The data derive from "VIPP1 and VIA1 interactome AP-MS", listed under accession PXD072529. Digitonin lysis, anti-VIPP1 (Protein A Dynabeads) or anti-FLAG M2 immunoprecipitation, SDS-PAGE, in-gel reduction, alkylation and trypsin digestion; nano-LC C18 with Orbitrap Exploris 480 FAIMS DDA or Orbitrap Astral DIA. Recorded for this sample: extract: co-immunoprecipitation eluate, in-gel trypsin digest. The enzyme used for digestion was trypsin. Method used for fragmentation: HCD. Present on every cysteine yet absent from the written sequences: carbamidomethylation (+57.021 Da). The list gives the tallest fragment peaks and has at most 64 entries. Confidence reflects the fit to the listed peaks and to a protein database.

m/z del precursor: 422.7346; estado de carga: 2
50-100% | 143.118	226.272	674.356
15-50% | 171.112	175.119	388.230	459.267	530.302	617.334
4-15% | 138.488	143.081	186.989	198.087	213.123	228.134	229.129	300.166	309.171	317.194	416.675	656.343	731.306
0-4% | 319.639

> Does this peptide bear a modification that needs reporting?
No, none.

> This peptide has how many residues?
Length: 10 residues.

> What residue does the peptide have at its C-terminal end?
Arginine, i.e. R.

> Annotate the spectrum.
175.119 -> y1 +R | 317.194 -> y3 +AA | 388.230 -> y4 +A | 459.267 -> y5 +A | 530.302 -> y6 +A | 617.334 -> y7 +S | 309.171 -> y7++ | 674.356 -> y8 +G | 171.112 -> b2 +GL | 228.134 -> b3 +G | 229.129 -> y2-NH3 | 300.166 -> y3-NH3 | 656.343 -> y8-H2O | 143.118 -> a2 | 143.081 -> internal-AA

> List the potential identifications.
GLGSAAAAAR (confidence 99%)

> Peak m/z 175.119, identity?
What appears at m/z 175.119 is y1, namely the last residue (R), charge 1+.

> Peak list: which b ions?
b2 and b3.

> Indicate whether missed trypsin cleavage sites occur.
The peptide contains none.

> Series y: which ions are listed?
y1, y3, y4, y5, y6, y7 and y8.